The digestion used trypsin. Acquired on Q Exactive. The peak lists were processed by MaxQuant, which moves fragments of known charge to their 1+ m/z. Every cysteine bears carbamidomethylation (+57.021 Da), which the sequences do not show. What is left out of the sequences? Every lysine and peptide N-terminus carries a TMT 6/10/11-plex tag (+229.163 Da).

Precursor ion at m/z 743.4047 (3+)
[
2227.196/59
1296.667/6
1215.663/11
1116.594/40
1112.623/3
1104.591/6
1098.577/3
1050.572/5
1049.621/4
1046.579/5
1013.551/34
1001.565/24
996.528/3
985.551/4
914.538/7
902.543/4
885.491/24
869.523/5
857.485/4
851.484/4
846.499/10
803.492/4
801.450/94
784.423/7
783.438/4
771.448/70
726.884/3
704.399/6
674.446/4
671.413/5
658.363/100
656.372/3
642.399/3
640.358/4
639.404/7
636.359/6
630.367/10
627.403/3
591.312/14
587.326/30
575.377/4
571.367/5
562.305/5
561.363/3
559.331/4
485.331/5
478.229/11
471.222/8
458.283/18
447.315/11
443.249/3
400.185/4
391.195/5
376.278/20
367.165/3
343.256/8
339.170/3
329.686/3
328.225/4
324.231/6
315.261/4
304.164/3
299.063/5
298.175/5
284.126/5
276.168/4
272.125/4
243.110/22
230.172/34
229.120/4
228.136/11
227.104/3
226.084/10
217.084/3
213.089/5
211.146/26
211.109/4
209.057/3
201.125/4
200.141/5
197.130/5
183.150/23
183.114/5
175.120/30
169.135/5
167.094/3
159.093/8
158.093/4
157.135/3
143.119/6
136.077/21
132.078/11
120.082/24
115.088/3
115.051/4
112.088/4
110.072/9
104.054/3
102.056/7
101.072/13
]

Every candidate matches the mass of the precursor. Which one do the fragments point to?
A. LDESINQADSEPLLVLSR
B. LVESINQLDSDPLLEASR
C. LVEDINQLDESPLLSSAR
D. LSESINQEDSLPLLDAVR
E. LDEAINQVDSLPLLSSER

It is E, LDEAINQVDSLPLLSSER.

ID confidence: near certain, 99%
Fragment annotation:
* 658.363 = b4
* 801.450 = y7
* 771.448 = b5
* 1116.594 = y10
* 1013.551 = b7
* 230.172 = whole tag
* 587.326 = b3
* 175.120 = y1
* 211.146 = internal-LP
* 1001.565 = y9
* 885.491 = b6
* 183.150 = internal-LP-CO
* 243.110 = internal-NQ
* 458.283 = b2
* 591.312 = y5
* 101.072 = Imm-Q
* 478.229 = y4
* 228.136 = internal-IN
* 1215.663 = y11
* 630.367 = a4
* 343.256 = b1
* 784.423 = y7-NH3
* 102.056 = Imm-E
* 914.538 = y8
* 1296.667 = b10-H2O
* 324.231 = internal-LPL
* 704.399 = y6
* 200.141 = internal-IN-CO
* 391.195 = y3
* 298.175 = internal-SLP
* 183.114 = internal-SL-H2O
* 201.125 = internal-SL
* 315.261 = a1
* 559.331 = a3
* 158.093 = y1-NH3
* 985.551 = a7
* 112.088 = Imm-R-NH3
* 783.438 = y7-H2O
* 640.358 = b4-H2O
* 1098.577 = y10-H2O
* 996.528 = b7-NH3
* 217.084 = internal-SE
* 304.164 = y2
* 1112.623 = b8